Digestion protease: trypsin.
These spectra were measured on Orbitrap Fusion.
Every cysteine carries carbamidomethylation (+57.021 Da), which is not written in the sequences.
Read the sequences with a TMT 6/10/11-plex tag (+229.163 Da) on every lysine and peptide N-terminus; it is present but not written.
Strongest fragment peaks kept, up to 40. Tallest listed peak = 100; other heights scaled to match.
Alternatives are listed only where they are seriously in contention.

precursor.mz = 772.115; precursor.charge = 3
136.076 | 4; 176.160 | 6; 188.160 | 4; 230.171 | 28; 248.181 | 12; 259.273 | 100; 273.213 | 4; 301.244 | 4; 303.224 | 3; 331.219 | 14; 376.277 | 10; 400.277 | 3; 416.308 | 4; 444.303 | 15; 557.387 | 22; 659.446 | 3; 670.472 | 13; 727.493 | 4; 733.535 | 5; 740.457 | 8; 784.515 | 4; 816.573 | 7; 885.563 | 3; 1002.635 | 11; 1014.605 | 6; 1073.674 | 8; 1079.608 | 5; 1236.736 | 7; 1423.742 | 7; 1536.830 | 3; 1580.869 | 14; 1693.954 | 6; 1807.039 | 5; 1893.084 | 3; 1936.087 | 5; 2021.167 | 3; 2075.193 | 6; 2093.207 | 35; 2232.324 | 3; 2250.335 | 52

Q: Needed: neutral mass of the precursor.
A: 2313.323 Da [(m/z − 1.00728) × 3].

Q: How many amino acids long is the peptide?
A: A total of 15 residues.

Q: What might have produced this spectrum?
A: TILIGGTEYAGEM[+15.9949]KK - almost certain

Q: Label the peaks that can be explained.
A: 136.08 Y immonium; 230.17 intact tag; 303.22 a1; 331.22 b1; 376.28 y1; 416.31 a2; 444.30 b2; 557.39 b3; 670.47 b4; 727.49 b5; 733.54 y2; 784.52 b6; 816.57 y3-CH4SO; 885.56 b7; 1002.64 y5-CH4SO; 1014.61 b8; 1073.67 y6-CH4SO; 1236.74 y7-CH4SO; 1580.87 y11-CH4SO; 1693.95 y12-CH4SO; 1807.04 y13-CH4SO